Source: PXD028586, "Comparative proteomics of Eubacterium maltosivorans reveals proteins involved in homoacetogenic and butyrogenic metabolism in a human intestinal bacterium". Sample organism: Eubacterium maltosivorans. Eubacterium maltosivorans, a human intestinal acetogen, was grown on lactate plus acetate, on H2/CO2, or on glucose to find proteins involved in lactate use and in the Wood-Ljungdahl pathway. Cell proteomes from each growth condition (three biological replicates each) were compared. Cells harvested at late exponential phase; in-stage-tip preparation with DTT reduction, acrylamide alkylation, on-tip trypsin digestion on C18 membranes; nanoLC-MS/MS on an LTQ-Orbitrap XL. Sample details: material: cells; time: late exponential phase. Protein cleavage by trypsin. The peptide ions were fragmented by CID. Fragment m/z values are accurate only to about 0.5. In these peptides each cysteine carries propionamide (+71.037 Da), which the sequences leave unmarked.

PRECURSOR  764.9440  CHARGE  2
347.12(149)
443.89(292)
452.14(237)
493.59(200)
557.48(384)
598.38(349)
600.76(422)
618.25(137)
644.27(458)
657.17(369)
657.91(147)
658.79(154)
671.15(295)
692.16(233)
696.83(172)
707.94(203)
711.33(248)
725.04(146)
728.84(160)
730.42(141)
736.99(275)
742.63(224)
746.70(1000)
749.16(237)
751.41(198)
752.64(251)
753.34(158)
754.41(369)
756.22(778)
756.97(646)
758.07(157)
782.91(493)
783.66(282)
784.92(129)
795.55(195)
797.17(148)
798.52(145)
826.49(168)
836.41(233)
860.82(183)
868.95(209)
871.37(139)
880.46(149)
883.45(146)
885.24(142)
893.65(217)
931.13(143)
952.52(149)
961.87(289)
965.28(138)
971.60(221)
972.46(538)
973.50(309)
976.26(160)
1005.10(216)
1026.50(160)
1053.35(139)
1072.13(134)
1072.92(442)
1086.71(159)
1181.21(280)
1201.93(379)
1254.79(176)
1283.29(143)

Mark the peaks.
mz,ion
557.48,b5+
598.38,y5+
600.76,y10++
644.27,b6+
657.17,y11++
707.94,y12++
711.33,y6+
756.22,p-H2O++
972.46,y8+
973.50,y8+ M+1
1254.79,b11+

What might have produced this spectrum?
NTLDLSCIPLLKK 99%

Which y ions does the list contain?
y5, y6, y8, y10, y11 and y12.

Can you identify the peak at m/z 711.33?
The peak at m/z 711.33 is assigned to y6+, which represents the last 6 residues (IPLLKK), charge 1+.

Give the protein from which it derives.
3-deoxy-7-phosphoheptulonate synthase (aroF, A0A4P9C9W5), residues 247 to 259.